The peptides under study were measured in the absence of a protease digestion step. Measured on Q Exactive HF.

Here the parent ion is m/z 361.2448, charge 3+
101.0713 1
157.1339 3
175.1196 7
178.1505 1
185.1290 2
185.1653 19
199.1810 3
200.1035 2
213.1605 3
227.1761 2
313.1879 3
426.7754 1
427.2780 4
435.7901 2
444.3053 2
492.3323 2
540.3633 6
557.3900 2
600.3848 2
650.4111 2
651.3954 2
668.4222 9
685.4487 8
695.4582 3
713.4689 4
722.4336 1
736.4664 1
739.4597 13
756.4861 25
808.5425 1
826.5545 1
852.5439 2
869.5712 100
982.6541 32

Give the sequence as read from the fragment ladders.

The precursor's neutral mass is 1080.713 Da, given m/z 361.2448 and charge 3+.

y ions read from the C-terminal end; the starting point is water plus a proton (19.018):
y1 175.1196: +156.1018 = R
y3 444.3053: +269.1857 = a gap that fits L/I + R (order open)
y4 557.3900: +113.0847 = L/I
y5 685.4487: +128.0587 = Q
y6 756.4861: +71.0374 = A
y7 869.5712: +113.0851 = L/I
y8 982.6541: +113.0829 = L/I
From the last y ion to the whole peptide (MH+): 99.07 = V

Sequence with mass gaps: VLLAQL[269.1857 Da]R. Each L may be isoleucine.

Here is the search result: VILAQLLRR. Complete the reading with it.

269.1857 Da is LR, whose residues add up to 269.185.
The peptide's calculated mass is 1080.713 Da.

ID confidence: 99%
Labelled peaks:
mz,ion
175.12,y1
444.31,y3
557.39,y4
685.45,y5
756.49,y6
869.57,y7
982.65,y8
213.16,b2
427.28,y3-NH3
540.36,y4-NH3
668.42,y5-NH3
739.46,y6-NH3
852.54,y7-NH3
426.78,y7-NH3(2+)
185.17,a2
157.13,internal-LA-CO
185.13,internal-LA
199.18,internal-IL-CO
200.10,internal-AQ
227.18,internal-IL
313.19,internal-LAQ
101.07,imm(Q)